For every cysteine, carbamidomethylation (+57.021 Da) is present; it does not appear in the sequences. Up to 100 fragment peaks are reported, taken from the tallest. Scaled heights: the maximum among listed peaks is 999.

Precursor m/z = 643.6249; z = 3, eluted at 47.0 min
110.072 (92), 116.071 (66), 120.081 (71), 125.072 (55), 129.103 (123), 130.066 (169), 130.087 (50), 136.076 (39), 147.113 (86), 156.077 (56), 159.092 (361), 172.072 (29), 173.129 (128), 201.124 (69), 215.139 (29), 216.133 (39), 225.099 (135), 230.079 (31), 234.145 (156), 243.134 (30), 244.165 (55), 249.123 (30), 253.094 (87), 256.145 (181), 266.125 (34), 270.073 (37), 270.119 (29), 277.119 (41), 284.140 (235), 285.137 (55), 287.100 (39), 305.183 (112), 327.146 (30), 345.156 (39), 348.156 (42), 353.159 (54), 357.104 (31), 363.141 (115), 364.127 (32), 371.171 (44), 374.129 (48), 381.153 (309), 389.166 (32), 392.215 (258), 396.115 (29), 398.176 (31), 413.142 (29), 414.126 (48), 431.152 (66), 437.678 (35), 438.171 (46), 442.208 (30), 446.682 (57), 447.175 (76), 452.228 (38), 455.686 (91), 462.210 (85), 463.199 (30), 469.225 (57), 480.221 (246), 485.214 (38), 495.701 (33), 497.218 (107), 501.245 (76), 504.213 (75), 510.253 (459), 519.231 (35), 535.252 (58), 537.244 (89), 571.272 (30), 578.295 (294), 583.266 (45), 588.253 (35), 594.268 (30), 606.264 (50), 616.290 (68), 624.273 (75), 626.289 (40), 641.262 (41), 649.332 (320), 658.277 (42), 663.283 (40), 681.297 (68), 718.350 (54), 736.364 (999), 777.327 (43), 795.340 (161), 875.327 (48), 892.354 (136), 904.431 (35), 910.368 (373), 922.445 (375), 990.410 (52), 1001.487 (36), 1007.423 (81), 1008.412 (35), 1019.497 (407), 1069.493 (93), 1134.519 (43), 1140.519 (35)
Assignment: N(+0.98)HQVGSGNDPWSAWSASK
Confidence: confident, 98%
Close rivals: none in contention
Modified residues: deamidation on N1
Calculated monoisotopic mass: 1927.8449 Da
Precursor mass error: +4.1 ppm
Share of listed intensity explained: 79%
Bond coverage: 16 of 17
Source protein: Sorting nexin-9 (SNX9, Q9Y5X1)
Location: 98-115
Taxon: Homo sapiens
Measured neutral mass: 1927.853 Da
Residues whose order the peaks leave open: N1-H2
Peak identities:
immonium H: 110.072
y1-H2O: 129.103
y1-NH3: 130.087
y1: 147.113
immonium W: 159.092
internal GN: 172.072
y2-H2O: 216.133
a2: 225.099
internal ND: 230.079
y2: 234.145
b2: 253.094
internal PW-CO: 256.145
internal HQ: 266.125
internal PW: 284.140
internal GND: 287.100
y3: 305.183
internal WSA-H2O: 327.146
internal WSA: 345.156
a3: 353.159
b3-H2O: 363.141
b3-NH3: 364.127
internal PWS: 371.171
internal SGND: 374.129
b3: 381.153
b8-H2O(2+): 389.166
y4: 392.215
b8(2+): 398.176
internal PWSA: 442.208
b9-H2O(2+): 446.682
b9-NH3(2+): 447.175
a4: 452.228
b9(2+): 455.686
b4-H2O: 462.210
b4-NH3: 463.199
b4: 480.221
b10-NH3(2+): 495.701
y9-H2O(2+): 501.245
b10(2+): 504.213
y9(2+): 510.253
b5-H2O: 519.231
b5: 537.244
y5: 578.295
b11-H2O(2+): 588.253
b6-H2O: 606.264
b6: 624.273
y6: 649.332
b7-H2O: 663.283
b7: 681.297
y7-H2O: 718.350
y7: 736.364
b8-H2O: 777.327
b8: 795.340
b9-H2O: 892.354
y8-H2O: 904.431
b9: 910.368
y8: 922.445
y9-H2O: 1001.487
b10: 1007.423
y9: 1019.497
y10: 1134.519

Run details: The sample analysed here came from Homo sapiens. The data were collected using HCD fragmentation.